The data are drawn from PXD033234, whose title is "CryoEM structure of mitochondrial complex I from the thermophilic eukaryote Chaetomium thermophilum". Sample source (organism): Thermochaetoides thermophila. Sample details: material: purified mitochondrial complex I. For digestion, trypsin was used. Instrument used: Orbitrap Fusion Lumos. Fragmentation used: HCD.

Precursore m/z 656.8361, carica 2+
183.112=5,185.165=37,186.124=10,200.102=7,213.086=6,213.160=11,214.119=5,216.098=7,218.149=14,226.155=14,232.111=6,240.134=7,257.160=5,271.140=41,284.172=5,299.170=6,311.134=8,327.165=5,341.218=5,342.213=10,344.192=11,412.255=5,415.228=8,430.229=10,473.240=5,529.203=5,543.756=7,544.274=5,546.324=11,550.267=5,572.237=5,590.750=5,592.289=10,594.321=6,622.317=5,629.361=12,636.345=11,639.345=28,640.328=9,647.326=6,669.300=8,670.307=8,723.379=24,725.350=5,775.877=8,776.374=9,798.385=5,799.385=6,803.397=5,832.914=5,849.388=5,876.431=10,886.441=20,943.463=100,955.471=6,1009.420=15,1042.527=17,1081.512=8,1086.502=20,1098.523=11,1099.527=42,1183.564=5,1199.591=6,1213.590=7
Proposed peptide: VGNVGYSAQYVR
Assignment confidence: very strong
Runners-up: none
Modified residues: none; Molecular formula: C58H89N17O18; Mass error: +0.4 ppm; Matched intensity: 30%
Explained peaks: {"y2-NH3": 257.16, "b3": 271.14, "y5": 636.35, "y6": 723.38, "y7": 886.44, "y8": 943.46, "y9": 1042.53, "y11": 1213.59}